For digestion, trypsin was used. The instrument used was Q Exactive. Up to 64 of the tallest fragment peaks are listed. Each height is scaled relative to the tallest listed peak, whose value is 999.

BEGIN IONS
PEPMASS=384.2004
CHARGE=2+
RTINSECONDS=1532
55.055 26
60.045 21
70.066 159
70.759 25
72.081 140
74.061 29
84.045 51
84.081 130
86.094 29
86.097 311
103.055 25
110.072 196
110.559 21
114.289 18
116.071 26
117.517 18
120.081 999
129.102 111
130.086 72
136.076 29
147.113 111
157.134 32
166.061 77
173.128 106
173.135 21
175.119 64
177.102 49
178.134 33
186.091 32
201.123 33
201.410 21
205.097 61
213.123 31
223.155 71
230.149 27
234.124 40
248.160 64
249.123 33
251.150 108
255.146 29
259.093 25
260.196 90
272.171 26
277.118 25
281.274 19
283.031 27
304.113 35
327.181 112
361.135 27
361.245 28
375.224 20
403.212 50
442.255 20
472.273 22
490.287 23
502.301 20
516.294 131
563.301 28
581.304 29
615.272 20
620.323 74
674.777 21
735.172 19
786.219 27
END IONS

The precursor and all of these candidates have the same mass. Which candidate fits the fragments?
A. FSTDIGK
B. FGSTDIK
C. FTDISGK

Option: B; peptide: FGSTDIK.

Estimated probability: 95%
Interpreted peaks: 60.045 = imm. S; 74.061 = imm. T; 84.081 = imm. K-NH3; 86.097 = imm. L/I; 120.081 = imm. F; 129.102 = y1-H2O; 130.086 = y1-NH3; 147.113 = y1; 177.102 = a2; 205.097 = b2; 260.196 = y2; 304.113 = internal STD; 361.135 = internal GSTD; 375.224 = y3; 563.301 = y5; 620.323 = y6